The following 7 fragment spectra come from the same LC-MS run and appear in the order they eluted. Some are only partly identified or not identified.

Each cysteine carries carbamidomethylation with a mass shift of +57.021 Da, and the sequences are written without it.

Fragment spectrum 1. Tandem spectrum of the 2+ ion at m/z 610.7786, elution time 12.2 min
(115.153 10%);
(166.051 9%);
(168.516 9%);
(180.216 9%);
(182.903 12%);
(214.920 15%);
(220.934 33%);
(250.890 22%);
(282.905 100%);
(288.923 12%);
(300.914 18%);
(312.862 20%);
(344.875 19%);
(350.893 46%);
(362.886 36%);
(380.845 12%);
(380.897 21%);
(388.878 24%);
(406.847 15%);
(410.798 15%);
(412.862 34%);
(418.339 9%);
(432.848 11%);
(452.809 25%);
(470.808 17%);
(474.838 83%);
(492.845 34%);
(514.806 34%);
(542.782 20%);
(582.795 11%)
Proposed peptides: no peptide assigned

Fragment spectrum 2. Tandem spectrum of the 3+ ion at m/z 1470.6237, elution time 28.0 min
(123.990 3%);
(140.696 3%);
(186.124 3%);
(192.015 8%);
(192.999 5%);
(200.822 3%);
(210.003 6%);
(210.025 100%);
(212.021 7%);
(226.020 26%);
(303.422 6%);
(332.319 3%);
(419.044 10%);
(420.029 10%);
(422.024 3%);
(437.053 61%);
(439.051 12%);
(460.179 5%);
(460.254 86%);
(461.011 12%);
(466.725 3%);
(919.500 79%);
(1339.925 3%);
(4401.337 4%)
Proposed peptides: no peptide assigned

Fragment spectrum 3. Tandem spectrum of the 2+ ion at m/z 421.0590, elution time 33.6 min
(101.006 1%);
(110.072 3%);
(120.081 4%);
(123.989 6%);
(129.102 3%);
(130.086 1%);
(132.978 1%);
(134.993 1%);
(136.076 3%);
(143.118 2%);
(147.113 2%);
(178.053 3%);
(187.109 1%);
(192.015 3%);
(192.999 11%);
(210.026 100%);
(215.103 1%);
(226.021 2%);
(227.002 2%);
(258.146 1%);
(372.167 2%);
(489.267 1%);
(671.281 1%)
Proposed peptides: unassigned

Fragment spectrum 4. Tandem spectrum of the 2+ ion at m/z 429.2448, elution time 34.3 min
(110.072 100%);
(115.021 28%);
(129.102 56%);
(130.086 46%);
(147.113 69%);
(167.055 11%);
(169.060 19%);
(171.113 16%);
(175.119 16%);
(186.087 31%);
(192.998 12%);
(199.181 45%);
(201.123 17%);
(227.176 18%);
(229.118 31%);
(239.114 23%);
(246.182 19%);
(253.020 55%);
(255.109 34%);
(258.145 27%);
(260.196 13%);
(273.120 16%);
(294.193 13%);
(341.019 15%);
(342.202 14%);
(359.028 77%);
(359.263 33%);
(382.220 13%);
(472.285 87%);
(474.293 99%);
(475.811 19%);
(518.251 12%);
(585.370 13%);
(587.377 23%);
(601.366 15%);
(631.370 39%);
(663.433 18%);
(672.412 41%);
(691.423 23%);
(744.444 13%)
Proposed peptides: unidentified

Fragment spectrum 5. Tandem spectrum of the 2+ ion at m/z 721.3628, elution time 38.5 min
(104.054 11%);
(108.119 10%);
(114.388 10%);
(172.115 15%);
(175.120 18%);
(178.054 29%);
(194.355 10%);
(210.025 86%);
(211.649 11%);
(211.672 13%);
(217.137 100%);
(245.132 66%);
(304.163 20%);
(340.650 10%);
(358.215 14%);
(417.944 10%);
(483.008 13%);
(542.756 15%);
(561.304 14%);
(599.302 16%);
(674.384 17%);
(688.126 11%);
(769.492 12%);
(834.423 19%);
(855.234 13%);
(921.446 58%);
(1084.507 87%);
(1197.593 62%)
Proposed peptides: no confident match

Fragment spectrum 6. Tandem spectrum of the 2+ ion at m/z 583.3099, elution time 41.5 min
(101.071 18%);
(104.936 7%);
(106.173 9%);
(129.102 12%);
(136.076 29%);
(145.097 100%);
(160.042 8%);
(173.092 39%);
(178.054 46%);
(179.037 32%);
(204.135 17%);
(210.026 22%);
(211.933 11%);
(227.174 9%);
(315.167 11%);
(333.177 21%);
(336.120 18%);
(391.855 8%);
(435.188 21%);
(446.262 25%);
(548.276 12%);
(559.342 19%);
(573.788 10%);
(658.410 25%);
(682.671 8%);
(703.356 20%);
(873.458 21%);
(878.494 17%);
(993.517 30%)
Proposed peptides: {"TADGYVIIEGK": "85%", "TADGYIVIEGK": "10%"}
The fragments do not clearly separate these candidates.
Peak annotations for the first candidate:
204.135	y2
333.177	y3
446.262	y4
559.342	y5
658.410	y6
878.494	y8
993.517	y9
173.092	b2
129.102	y1-H2O
315.167	y3-H2O
145.097	a2
227.174	internal-II
336.120	internal-DGY
435.188	internal-DGYV
136.076	imm Y

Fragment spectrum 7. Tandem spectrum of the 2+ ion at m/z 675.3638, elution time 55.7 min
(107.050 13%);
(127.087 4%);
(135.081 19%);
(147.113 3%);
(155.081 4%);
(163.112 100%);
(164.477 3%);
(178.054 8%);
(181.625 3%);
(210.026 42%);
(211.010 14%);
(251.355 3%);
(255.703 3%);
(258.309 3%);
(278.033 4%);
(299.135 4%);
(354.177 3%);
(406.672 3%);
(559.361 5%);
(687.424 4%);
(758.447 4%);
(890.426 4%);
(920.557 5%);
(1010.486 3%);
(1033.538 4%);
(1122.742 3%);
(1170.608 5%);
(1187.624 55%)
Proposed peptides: no peptide assigned

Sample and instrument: Enzyme used for proteolysis: trypsin. Instrument: Q Exactive (fragmentation by HCD).